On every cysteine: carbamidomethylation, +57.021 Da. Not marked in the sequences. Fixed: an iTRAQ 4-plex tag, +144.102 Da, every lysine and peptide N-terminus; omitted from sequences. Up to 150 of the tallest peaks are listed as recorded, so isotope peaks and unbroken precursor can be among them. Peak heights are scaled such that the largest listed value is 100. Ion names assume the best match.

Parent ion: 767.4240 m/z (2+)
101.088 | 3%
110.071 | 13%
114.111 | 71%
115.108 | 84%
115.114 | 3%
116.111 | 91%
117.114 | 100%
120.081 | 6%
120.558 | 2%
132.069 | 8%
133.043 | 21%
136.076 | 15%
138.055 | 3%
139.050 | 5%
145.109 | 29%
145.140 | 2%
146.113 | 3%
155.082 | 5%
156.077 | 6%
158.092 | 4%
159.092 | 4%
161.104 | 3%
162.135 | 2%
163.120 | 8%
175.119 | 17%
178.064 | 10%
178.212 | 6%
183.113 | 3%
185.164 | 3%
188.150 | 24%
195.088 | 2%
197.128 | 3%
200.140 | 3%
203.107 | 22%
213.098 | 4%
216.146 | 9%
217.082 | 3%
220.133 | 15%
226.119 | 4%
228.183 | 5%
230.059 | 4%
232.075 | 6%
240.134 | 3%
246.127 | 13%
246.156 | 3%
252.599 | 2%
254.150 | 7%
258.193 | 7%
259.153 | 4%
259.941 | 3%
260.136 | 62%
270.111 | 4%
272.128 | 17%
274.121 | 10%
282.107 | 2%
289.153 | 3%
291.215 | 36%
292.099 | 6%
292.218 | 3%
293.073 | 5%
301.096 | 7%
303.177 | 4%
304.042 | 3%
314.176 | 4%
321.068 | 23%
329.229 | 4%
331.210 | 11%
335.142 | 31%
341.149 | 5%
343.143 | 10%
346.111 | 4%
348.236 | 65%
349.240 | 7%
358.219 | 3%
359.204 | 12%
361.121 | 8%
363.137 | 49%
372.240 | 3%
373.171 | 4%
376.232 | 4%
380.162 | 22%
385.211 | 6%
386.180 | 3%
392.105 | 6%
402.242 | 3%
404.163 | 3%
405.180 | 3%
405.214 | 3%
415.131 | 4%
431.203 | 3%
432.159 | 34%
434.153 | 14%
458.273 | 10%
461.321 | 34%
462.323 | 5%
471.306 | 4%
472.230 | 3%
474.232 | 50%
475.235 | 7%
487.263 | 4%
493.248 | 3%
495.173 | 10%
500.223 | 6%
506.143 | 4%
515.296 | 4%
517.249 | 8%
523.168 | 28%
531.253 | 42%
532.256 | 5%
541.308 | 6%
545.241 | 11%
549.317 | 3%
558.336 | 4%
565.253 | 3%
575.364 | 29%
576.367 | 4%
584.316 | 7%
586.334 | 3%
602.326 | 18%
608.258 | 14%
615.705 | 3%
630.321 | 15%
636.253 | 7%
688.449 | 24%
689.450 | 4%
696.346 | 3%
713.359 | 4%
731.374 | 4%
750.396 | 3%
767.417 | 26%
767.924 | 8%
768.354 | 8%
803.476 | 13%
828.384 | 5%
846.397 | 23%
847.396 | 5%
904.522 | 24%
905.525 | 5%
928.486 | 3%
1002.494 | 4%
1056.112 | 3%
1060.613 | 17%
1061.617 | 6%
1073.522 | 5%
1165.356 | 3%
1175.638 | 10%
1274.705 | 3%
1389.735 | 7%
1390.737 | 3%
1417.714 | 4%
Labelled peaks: 114.111 is reporter ion; 115.108 is reporter ion; 115.114 is reporter ion; 116.111 is reporter ion; 117.114 is reporter ion; 145.109 is tag ion; 146.113 is tag ion 13C; 217.082 is internal TD; 260.136 is b1; 291.215 is y1; 292.218 is y1 13C; 331.210 is a2; 348.236 is y2; 349.240 is y2 13C; 359.204 is b2; 373.171 is internal DGVT; 402.242 is y6^2+; 461.321 is y3; 462.323 is y3 13C; 474.232 is b3; 475.235 is b3 13C; 531.253 is b4; 532.256 is b4 13C; 558.336 is y4-NH3; 575.364 is y4; 576.367 is y4 13C; 602.326 is a5; 630.321 is b5; 688.449 is y5; 689.450 is y5 13C; 713.359 is b6-H2O; 731.374 is b6; 767.417 is precursor^2+; 767.924 is precursor^2+ 13C; 803.476 is y6; 828.384 is b7-H2O; 846.397 is b7; 847.396 is b7 13C; 904.522 is y7; 905.525 is y7 13C; 1060.613 is y9; 1061.617 is y9 13C; 1073.522 is b9; 1175.638 is y10; 1274.705 is y11
Sequence: DVDGVTDINLGK 99%
Mods: only the fixed ones; Formula: C60[13C]6H112N16[15N]2O23; Theoretical neutral mass: 1532.8290 Da; Precursor error: +2.9 ppm; Bond coverage: 11 of 11; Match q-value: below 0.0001; Taxon: Mus musculus; Order not shown by the fragments: none

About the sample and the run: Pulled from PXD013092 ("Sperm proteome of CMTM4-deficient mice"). Sample species: Mus musculus. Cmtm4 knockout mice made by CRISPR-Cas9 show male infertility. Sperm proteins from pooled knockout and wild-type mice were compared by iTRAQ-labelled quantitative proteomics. Experimental condition: material: sperm; itraq mix: Cmtm4 knockout and wild type. Protease: trypsin. Data acquired on Q Exactive.